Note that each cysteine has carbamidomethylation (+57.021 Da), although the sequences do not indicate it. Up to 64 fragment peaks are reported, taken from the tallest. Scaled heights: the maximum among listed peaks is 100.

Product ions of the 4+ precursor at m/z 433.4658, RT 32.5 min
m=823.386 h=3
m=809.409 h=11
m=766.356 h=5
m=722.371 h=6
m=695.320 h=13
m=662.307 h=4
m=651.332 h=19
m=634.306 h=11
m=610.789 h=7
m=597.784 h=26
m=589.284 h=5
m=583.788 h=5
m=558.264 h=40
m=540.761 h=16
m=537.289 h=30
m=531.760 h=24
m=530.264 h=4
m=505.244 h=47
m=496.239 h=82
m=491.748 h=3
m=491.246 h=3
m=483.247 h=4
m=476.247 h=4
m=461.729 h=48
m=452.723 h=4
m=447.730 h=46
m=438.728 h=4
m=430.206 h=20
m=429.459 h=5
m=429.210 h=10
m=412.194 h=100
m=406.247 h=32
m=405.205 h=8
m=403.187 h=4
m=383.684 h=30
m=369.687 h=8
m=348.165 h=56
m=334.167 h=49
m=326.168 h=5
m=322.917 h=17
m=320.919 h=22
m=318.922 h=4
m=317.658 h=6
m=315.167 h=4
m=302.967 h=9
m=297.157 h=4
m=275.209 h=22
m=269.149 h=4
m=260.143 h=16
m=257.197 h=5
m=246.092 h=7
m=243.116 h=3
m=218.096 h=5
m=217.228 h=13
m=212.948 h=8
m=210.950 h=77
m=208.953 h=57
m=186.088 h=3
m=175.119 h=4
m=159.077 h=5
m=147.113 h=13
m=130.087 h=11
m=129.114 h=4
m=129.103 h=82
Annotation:
147.113	y1 +K
275.209	y2 +K
406.247	y3 +M
537.289	y4 +M
269.149	y4^2
651.332	y5 +N
326.168	y5^2
722.371	y6 +A
809.409	y7 +S
405.205	y7^2
483.247	y9^2 +GV
430.206	b4
558.264	b6 +AG
695.320	b7 +H
348.165	b7^2
766.356	b8 +A
383.684	b8^2
823.386	b9 +G
412.194	b9^2
461.729	b10^2 +V
505.244	b11^2 +S
540.761	b12^2 +A
597.784	b13^2 +N
129.103	y1-H2O
130.087	y1-NH3
257.197	y2-H2O
634.306	y5-NH3
317.658	y5-NH3^2
403.187	b9-H2O^2
452.723	b10-H2O^2
496.239	b11-H2O^2
531.760	b12-H2O^2
429.210	precursor-NH3^4
159.077	int. SA
186.088	int. AN
218.096	int. NM-CO
246.092	int. NM
260.143	int. MK
315.167	int. AGVS
129.114	R immonium
429.459	precursor-NH3^4 M+1
Plausible peptides:
#1 SRADAGHAGVSANMMKK	0.99
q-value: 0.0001; Protein: Spindlin-1 (SPIN1, Q9Y657); Precursor neutral mass: 1729.834 Da; Residues whose order the peaks leave open: S1-D4, A5-G6

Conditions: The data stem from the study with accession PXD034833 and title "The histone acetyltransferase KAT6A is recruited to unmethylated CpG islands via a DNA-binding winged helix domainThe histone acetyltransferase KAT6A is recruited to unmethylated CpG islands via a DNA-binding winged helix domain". The sample material stems from Homo sapiens. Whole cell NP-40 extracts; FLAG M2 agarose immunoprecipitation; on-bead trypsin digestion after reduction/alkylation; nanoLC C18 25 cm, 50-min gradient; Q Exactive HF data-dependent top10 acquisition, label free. Sample conditions: strain: HEK293; material: cells; extract: FLAG immunoprecipitation. The protease used was trypsin. Spectra were acquired by HCD fragmentation; the instrument was Q Exactive HF.